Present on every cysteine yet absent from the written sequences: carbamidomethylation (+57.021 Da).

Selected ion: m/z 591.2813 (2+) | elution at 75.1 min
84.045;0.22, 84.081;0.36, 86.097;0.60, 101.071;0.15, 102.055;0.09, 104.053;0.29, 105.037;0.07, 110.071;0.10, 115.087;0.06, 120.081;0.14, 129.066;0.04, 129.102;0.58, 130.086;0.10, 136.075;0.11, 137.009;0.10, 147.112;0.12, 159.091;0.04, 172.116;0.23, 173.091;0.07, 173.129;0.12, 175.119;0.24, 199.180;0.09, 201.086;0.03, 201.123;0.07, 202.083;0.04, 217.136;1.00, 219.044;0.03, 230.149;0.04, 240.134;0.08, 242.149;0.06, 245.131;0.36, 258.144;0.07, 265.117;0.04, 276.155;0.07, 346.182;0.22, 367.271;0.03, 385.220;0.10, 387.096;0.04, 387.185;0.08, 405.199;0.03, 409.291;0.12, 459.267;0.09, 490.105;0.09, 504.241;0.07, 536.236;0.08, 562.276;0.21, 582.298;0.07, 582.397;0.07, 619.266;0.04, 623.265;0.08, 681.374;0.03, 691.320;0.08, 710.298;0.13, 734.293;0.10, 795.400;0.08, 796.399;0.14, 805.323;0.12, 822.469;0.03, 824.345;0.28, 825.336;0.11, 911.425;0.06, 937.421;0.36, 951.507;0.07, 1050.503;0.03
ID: MLLNSSMEEK
Certainty: 99%
Cleavages seen: 9 of 9; Neutral mass: 1180.548 Da; Stretches of unproven order: none
Ion assignments:
imm. E-H2O 84.045
imm. K-NH3 84.081
imm. L/I 86.097
imm. E 102.055
imm. M 104.053
y1-H2O+ 129.102
y1-NH3+ 130.086
y1+ 147.112
internal NS 202.083
a2+ 217.136
b2+ 245.131
y2-H2O+ 258.144
y2+ 276.155
y3-H2O+ 387.185
y3+ 405.199
y4+ 536.236
y5+ 623.265
y6+ 710.298
y7+ 824.345
y8+ 937.421
y9+ 1050.503

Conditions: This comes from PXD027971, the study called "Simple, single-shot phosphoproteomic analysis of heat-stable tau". The study covers Macaca mulatta and Rattus norvegicus. Sample conditions: material: dorsolateral prefrontal cortex; time: 25.3 years of age; age group: aged; extract: heat-stable fraction, total lysate (unenriched). The proteins underwent trypsin digestion. The experiment used Q Exactive as its mass spectrometer.